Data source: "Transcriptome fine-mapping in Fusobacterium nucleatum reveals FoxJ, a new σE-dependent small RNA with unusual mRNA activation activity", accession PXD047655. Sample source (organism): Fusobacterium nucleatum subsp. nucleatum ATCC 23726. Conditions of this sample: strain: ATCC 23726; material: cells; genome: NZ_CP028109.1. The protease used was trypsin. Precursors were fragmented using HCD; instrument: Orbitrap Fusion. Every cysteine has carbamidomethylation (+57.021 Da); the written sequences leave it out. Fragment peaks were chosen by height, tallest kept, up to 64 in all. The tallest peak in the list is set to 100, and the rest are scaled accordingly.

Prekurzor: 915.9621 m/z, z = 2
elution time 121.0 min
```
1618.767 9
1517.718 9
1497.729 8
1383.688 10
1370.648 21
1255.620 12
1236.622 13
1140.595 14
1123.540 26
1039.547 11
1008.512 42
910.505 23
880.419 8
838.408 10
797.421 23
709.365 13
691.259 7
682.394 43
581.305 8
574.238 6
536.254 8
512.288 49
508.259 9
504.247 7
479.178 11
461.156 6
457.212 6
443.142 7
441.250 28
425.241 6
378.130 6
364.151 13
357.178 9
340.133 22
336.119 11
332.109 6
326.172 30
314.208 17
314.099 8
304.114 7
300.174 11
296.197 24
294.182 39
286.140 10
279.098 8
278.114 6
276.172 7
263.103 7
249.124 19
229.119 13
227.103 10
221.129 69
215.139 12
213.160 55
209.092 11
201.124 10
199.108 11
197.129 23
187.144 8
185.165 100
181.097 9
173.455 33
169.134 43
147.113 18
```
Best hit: VITFDDTEIDGIAFFK
Probability: 99%
Next best: n/a
Elemental formula: C86H127N17O27
Calculated mass: 1829.9087 Da
Error: +0.5 ppm
Backbone bonds with an ion: 13 of 15
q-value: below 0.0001
Protein: TIGR03545 family protein (HMPREF0397_0789, D5RC54)
Taxon: Fusobacterium nucleatum
Measured neutral mass: 1829.910 Da
Fragment ions: 147.113 [y1] | 185.165 [a2] | 187.144 [internal-IT-CO] | 197.129 [internal-IT-H2O] | 201.124 [internal-ID-CO] | 213.160 [b2] | 215.139 [internal-IT] | 221.129 [internal-TF-CO] | 229.119 [internal-ID] | 249.124 [internal-TF] | 263.103 [internal-FD] | 276.172 [y2-H2O] | 286.140 [internal-IDG] | 294.182 [y2] | 296.197 [b3-H2O] | 314.099 [internal-DDT-H2O] | 314.208 [b3] | 332.109 [internal-DDT] | 357.178 [internal-DGIA] | 364.151 [internal-TFD] | 378.130 [internal-FDD] | 441.250 [y3] | 479.178 [internal-TFDD] | 512.288 [y4] | 682.394 [y6] | 797.421 [y7] | 910.505 [y8] | 1039.547 [y9] | 1140.595 [y10] | 1255.620 [y11] | 1370.648 [y12] | 1517.718 [y13] | 1618.767 [y14]